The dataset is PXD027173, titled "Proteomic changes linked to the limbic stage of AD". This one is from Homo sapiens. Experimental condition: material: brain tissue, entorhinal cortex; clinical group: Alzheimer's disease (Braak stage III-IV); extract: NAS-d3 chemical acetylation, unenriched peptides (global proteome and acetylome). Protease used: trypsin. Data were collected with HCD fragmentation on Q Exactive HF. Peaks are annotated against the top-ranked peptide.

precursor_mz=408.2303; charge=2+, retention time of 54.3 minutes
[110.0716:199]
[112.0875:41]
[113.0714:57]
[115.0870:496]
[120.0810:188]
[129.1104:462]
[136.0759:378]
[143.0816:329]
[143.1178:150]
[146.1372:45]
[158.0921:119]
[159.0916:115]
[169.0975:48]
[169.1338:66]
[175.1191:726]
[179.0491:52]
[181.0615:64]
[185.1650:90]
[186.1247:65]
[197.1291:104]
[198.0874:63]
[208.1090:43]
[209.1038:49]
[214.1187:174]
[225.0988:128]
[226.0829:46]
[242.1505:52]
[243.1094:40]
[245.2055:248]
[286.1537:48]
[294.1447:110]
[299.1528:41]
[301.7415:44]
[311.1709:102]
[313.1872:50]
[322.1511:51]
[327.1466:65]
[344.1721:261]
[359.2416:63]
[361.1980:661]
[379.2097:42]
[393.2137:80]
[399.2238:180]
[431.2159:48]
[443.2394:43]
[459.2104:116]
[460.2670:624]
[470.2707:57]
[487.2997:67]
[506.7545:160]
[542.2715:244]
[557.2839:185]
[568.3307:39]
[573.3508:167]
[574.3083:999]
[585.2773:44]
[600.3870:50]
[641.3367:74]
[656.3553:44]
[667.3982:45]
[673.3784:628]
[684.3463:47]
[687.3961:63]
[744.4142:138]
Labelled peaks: 112.0875 immonium R-NH3; 115.0870 a2; 143.0816 b2; 158.0921 y1-NH3; 159.0916 immonium W; 175.1191 y1; 186.1247 internal-VN-CO; 214.1187 internal-VN; 242.1505 b3; 286.1537 internal-VW; 313.1872 internal-VNV; 344.1721 y2-NH3; 361.1980 y2; 399.2238 precursor-H2O++; 443.2394 y3-NH3; 460.2670 y3; 557.2839 y4-NH3; 574.3083 y4; 641.3367 b6; 656.3553 y5-NH3; 673.3784 y5; 744.4142 y6
Possible sequences:
* AAVNVWR (near certain, 99%)
Elemental formula: C37H58N12O9
Intensity explained: 59%
Backbone bonds with an ion: 6 of 6
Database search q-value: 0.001
Organism: Homo sapiens
Precursor neutral mass: 814.446 Da
Specificity: one end was not made by the enzyme
Stretches of unproven order: none